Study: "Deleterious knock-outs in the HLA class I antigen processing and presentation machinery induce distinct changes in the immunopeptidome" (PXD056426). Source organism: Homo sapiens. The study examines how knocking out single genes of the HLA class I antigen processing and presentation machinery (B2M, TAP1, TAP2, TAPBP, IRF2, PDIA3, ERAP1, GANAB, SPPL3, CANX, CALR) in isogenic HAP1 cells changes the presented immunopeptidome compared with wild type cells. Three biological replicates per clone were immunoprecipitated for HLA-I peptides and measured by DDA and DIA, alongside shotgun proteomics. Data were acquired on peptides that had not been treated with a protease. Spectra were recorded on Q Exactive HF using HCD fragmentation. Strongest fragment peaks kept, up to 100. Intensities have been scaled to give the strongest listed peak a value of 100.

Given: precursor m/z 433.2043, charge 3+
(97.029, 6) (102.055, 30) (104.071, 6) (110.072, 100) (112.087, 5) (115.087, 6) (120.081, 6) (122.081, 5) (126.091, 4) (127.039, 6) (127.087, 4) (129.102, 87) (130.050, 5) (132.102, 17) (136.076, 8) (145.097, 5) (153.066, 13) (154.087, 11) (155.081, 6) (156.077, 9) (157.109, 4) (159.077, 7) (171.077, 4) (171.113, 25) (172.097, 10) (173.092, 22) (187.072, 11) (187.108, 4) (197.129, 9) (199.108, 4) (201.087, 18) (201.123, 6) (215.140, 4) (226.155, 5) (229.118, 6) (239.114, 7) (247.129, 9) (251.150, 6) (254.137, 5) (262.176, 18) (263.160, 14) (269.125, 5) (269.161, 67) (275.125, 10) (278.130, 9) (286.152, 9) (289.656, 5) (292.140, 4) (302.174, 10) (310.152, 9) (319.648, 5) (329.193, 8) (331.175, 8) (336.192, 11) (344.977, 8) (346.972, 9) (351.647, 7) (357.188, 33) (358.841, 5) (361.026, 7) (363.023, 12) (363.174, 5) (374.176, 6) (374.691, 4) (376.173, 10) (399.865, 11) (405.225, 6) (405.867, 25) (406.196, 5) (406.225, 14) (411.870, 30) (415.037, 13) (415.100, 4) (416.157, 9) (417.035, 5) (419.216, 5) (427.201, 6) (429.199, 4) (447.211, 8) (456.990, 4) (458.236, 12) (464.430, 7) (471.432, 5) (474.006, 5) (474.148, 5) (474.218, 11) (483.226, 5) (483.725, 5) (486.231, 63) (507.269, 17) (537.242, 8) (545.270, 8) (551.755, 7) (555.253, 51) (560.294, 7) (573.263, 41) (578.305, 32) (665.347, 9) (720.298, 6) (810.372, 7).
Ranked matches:
- REAESM[+15.9949]ATHHL: near certain, 99%
PTMs: oxidation on M6
Error: +2.3 ppm
Bonds covered: 9 of 10
Organism: Homo sapiens
Explained peaks: 132.102 is y1 +L, 269.161 is y2 +H, 406.225 is y3 +H, 507.269 is y4 +T, 254.137 is y4++, 578.305 is y5 +A, 289.656 is y5++, 363.174 is y6++ +M[+15.9949], 286.152 is b2 +RE, 357.188 is b3 +A, 486.231 is b4 +E, 573.263 is b5 +S, 720.298 is b6 +M[+15.9949], 251.150 is y2-H2O, 560.294 is y5-H2O, 331.175 is y6-CH4SO++, 269.125 is b2-NH3, 555.253 is b5-H2O, 278.130 is b5-H2O++, 351.647 is b6-H2O++, 329.193 is a3, 458.236 is a4, 545.270 is a5, 411.870 is parent-CH4SO+++, 427.201 is parent-H2O+++, 292.140 is internal ATH-H2O, 310.152 is internal ATH, 376.173 is internal THH, 447.211 is internal ATHH, 102.055 is imm E, 110.072 is imm H, 112.087 is imm R-NH3